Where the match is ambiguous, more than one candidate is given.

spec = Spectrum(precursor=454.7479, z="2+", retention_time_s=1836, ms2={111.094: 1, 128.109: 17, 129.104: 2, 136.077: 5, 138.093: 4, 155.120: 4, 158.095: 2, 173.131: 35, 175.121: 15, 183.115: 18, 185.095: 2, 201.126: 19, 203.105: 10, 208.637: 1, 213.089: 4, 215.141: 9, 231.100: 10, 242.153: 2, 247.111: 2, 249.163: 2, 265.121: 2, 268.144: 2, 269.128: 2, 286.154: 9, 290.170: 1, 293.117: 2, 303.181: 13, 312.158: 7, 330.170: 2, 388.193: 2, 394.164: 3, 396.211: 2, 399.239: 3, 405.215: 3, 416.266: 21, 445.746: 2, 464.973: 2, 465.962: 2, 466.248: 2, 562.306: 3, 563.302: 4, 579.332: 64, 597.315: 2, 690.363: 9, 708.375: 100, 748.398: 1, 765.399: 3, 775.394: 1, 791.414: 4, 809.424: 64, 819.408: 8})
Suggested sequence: VTEYIQR
Assignment confidence: very high, 99%
PTMs: none
Chemical formula: C40H65N11O13
Theoretical neutral mass: 907.4763 Da
Precursor error: +5.4 ppm
Matched intensity: 85%
Bond coverage: 6 of 6
Source protein: Fructose-1,6-bisphosphatase 1 (FBP1, P09467)
Position in protein: 224-230
Stretches of unproven order: none
Labelled peaks:
m/z 136.077: imm. Y
m/z 158.095: y1-NH3
m/z 173.131: a2
m/z 175.121: y1
m/z 183.115: b2-H2O
m/z 201.126: b2
m/z 203.105: internal TE-CO
m/z 213.089: internal TE-H2O
m/z 231.100: internal TE
m/z 242.153: internal IQ
m/z 265.121: internal EY-CO
m/z 286.154: y2-NH3
m/z 290.170: y4++
m/z 293.117: internal EY
m/z 303.181: y2
m/z 312.158: b3-H2O
m/z 330.170: b3
m/z 394.164: internal TEY
m/z 396.211: y6-H2O++
m/z 399.239: y3-NH3
m/z 405.215: y6++
m/z 416.266: y3
m/z 445.746: prec-H2O++
m/z 562.306: y4-NH3
m/z 579.332: y4
m/z 690.363: y5-H2O
m/z 708.375: y5
m/z 791.414: y6-H2O
m/z 809.424: y6

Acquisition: Source organism: Homo sapiens. Fragmentation was carried out by HCD.